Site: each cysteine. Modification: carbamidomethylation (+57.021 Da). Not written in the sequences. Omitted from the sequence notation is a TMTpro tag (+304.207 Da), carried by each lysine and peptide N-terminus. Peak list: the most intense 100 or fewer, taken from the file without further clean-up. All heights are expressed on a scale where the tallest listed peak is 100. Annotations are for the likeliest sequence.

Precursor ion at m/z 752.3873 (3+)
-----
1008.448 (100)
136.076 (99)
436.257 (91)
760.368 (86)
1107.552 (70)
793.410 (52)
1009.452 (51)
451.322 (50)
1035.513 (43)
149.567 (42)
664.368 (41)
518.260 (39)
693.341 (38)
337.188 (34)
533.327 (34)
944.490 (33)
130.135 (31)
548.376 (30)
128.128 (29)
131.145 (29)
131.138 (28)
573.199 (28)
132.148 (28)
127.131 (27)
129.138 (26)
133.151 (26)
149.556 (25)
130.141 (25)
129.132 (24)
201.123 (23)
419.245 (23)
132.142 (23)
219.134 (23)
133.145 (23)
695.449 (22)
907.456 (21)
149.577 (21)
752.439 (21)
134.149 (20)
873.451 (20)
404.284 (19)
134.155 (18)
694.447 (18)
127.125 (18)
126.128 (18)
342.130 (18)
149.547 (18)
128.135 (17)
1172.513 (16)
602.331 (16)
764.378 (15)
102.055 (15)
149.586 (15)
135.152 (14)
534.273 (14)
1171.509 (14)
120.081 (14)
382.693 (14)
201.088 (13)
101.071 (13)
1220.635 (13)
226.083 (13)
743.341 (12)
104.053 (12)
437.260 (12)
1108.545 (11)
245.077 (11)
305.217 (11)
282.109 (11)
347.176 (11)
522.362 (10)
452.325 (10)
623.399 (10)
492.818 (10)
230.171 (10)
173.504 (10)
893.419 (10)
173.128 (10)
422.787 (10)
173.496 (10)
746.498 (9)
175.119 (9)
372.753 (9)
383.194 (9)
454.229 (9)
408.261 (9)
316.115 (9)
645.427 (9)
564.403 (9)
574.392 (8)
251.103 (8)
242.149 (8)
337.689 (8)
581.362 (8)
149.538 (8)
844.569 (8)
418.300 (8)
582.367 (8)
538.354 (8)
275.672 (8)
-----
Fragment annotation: 175.12 y(1); 419.25 y(3); 534.27 y(4); 760.37 y(6); 873.45 y(7); 944.49 y(8); 1107.55 y(9); 1220.64 y(10); 404.28 b(1); 533.33 b(2); 664.37 b(3); 793.41 b(4); 907.46 b(5); 1035.51 b(6); 743.34 y(6)-NH3; 342.13 internal-PED; 101.07 immonium Q; 102.06 immonium E; 104.05 immonium M; 136.08 immonium Y; 305.22 tag ion; 126.13 reporter; 127.13 reporter; 127.13 reporter; 128.13 reporter; 128.14 reporter; 129.13 reporter; 129.14 reporter; 130.14 reporter; 130.14 reporter; 131.14 reporter; 131.15 reporter; 132.14 reporter; 132.15 reporter; 133.15 reporter; 133.15 reporter; 134.15 reporter; 134.16 reporter; 135.15 reporter
Putative peptide: VEMENQIYAIPEDIMR 0.99
Elemental formula: C92[13C]7H160N22[15N]2O31S2; Mass error: +4.5 ppm; Bonds covered: 13 of 15; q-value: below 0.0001; From protein: Hexokinase-2 (Hk2, O08528); Order taken from the database: P11-E12, I14-M15

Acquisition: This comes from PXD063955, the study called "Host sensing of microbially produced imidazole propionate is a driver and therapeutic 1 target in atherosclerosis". The origin of the sample is Mus musculus. Proteolysis: trypsin. Acquisition details: instrument Orbitrap Fusion, fragmentation HCD.